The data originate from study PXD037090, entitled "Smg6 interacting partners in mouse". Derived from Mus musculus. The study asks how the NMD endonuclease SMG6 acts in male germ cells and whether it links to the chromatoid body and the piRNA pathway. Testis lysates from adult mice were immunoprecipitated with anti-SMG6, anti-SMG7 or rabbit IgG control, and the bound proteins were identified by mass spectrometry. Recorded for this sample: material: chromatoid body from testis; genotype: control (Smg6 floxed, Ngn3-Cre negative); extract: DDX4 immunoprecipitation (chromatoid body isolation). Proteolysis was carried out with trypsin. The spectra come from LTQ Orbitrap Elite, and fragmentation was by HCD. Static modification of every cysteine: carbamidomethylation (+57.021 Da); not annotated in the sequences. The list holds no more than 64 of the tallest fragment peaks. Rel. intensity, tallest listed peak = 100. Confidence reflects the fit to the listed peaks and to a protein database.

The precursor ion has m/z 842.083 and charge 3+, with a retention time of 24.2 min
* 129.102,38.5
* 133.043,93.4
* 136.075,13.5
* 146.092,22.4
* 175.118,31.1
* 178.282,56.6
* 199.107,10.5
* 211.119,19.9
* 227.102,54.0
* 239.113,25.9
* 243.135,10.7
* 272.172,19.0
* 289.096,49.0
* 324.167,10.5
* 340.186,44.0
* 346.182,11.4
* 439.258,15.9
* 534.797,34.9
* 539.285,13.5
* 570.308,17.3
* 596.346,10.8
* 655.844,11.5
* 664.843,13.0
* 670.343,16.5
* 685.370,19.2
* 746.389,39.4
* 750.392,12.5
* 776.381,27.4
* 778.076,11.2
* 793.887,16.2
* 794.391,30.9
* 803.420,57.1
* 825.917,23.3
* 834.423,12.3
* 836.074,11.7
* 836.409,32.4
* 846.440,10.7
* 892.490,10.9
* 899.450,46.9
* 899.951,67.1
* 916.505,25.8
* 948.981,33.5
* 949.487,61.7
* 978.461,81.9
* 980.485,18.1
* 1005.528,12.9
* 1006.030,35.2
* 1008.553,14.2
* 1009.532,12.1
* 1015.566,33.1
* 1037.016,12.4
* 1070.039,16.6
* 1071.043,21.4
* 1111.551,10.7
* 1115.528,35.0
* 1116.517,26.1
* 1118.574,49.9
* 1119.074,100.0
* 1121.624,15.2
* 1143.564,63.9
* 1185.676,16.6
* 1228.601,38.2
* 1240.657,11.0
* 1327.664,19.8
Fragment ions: 133.043 = imm C(cam), 136.075 = imm Y, 175.118 = y1, 289.096 = b3, 324.167 = int(VSH), 340.186 = int(PEL), 776.381 = y12(2+), 825.917 = y13(2+), 836.074 = precursor-H2O(3+), 836.409 = precursor-NH3(3+), 899.450 = y14(2+), 899.951 = y14(2+) iso1, 948.981 = y15(2+), 949.487 = y15(2+) iso1, 978.461 = y7, 1005.528 = y16(2+), 1070.039 = y17(2+), 1115.528 = y8, 1118.574 = y18(2+), 1119.074 = y18(2+) iso1, 1228.601 = y9, 1327.664 = y10
ID: AGCPELVFVSHVIHPCHFYVR - secure, 99%
Elemental formula: C116H170N32O28S2; Monoisotopic mass: 2523.2304 Da; Intensity explained: 49%; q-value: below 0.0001; Species: Mus musculus; Order not shown by the fragments: A1-C3, S10-H11, P15-V20